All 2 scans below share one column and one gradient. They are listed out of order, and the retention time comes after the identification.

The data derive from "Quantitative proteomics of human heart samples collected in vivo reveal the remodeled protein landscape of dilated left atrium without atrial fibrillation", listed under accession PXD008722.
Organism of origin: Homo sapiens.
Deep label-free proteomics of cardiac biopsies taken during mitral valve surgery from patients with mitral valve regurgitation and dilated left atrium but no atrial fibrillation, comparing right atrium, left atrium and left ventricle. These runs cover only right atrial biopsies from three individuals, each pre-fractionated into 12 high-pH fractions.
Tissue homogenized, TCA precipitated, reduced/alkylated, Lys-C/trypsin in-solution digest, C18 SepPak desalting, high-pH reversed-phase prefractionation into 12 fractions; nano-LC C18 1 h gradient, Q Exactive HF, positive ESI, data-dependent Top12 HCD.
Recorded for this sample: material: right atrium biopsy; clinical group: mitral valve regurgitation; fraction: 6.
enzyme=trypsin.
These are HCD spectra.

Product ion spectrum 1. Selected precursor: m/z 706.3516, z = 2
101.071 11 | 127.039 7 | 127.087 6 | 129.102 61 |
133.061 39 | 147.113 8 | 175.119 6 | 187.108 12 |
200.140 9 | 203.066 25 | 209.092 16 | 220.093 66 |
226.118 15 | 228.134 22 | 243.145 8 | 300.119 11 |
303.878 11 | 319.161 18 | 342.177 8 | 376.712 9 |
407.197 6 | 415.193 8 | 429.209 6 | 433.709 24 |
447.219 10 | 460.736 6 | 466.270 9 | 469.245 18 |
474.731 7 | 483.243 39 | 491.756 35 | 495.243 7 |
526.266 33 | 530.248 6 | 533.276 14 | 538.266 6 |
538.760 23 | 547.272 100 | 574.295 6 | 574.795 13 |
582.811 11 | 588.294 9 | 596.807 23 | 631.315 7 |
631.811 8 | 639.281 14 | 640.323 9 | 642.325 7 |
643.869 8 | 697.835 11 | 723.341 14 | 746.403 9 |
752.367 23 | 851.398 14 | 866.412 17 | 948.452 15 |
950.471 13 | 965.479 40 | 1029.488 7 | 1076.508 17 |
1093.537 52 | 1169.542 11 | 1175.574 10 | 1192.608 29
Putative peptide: NKGDSHLNVQVSN 0.98
Marked peaks: 101.071 imm(Q) | 133.061 y1 | 187.108 internal VS | 200.140 internal LN-CO | 203.066 y2-NH3 | 220.093 y2 | 226.118 b2-NH3 | 228.134 internal LN | 243.145 b2 | 319.161 y3 | 342.177 internal NVQ | 415.193 b4 | 429.209 y4-H2O | 433.709 b8++ | 447.219 y4 | 474.731 b9-NH3++ | 483.243 b9++ | 538.266 b10-H2O++ | 538.760 b10-NH3++ | 547.272 b10++ | 588.294 b11-NH3++ | 596.807 b11++ | 631.315 b12-H2O++ | 631.811 b12-NH3++ | 639.281 b6 | 640.323 b12++ | 642.325 y6-H2O | 697.835 precursor-NH3++ | 752.367 b7 | 866.412 b8 | 948.452 b9-NH3 | 965.479 b9 | 1076.508 b10-NH3 | 1093.537 b10 | 1175.574 b11-NH3 | 1192.608 b11
Retention time: 14.4 min

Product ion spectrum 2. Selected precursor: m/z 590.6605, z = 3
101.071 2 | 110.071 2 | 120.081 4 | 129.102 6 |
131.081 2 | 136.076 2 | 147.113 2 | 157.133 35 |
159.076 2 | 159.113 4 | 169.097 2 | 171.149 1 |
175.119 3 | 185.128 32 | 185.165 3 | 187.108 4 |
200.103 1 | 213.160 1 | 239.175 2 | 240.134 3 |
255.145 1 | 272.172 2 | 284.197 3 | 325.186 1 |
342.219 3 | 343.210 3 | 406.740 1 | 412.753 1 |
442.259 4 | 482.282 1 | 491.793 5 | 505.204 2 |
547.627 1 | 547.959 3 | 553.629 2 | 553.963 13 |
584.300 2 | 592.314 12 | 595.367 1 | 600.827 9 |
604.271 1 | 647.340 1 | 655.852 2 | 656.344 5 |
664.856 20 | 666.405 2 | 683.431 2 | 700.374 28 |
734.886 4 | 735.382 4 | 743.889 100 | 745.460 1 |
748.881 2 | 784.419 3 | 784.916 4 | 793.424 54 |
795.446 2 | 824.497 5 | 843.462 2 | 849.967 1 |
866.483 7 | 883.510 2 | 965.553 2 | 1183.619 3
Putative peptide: ALVSAQW(diox)VAEALRAPR 0.90
Marked peaks: 101.071 imm(Q) | 131.081 internal SA-CO | 157.133 a2 | 159.076 internal SA | 159.113 internal VS-CO | 169.097 internal AP | 175.119 y1 | 185.128 b2 | 185.165 internal LV-CO | 187.108 internal VS | 200.103 internal AQ | 213.160 internal LV | 255.145 y2-NH3 | 272.172 y2 | 284.197 b3 | 342.219 y6++ | 343.210 y3 | 406.740 y7++ | 482.282 y4-NH3 | 491.793 y9++ | 505.204 internal SAQW(diox) | 592.314 y10-NH3++ | 595.367 y5-NH3 | 600.827 y10++ | 655.852 y11-H2O++ | 656.344 y11-NH3++ | 664.856 y11++ | 666.405 y6-NH3 | 683.431 y6 | 700.374 y12++ | 734.886 y13-H2O++ | 735.382 y13-NH3++ | 743.889 y13++ | 784.419 y14-H2O++ | 784.916 y14-NH3++ | 793.424 y14++ | 795.446 y7-NH3 | 849.967 y15++ | 866.483 y8-NH3 | 883.510 y8 | 965.553 y9-NH3 | 1183.619 y10-NH3
Retention time: 48.3 min